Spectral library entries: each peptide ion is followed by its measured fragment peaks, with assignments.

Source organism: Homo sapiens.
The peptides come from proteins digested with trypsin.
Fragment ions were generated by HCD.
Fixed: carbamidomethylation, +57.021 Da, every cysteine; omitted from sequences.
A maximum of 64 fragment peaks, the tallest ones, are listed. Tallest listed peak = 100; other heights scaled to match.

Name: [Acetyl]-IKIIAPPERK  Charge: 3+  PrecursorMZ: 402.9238
102.055	5	imm E
103.055	5	?
110.072	25	?
120.081	56	?
126.092	39	?
129.018	5	?
129.102	26	y1-H2O
130.086	5	y1-NH3
136.076	9	?
143.118	5	?
147.113	7	y1
149.024	18	?
149.044	6	?
158.093	5	?
167.055	6	?
169.097	4	internal AP
173.129	9	?
175.119	31	?
199.108	5	internal PE-CO
199.181	12	internal II-CO
201.123	5	?
221.084	14	?
221.129	4	?
225.043	29	?
226.118	6	?
227.102	5	internal PE
227.175	8	internal II
239.095	15	?
241.688	11	?
249.638	6	?
256.202	23	a2
262.150	7	?
265.158	5	y4^2+
267.171	4	b2-NH3
284.197	85	b2
284.517	6	?
285.134	6	?
286.185	8	y2-NH3
295.103	13	?
299.061	11	?
303.214	29	y2
310.212	4	?
312.191	6	?
313.685	19	y5^2+
355.236	13	?
356.229	11	?
369.284	4	a3
383.200	8	?
397.280	52	b3
401.214	47	?
432.257	7	y3
468.318	18	?
480.257	5	internal PPER
498.268	20	?
510.366	10	b4
512.283	9	y4-NH3
529.309	100	y4
547.281	4	?
569.308	7	?
609.336	6	y5-NH3
626.361	42	y5
697.397	17	y6
777.370	6	?
810.486	9	y7
Match confidence: 99%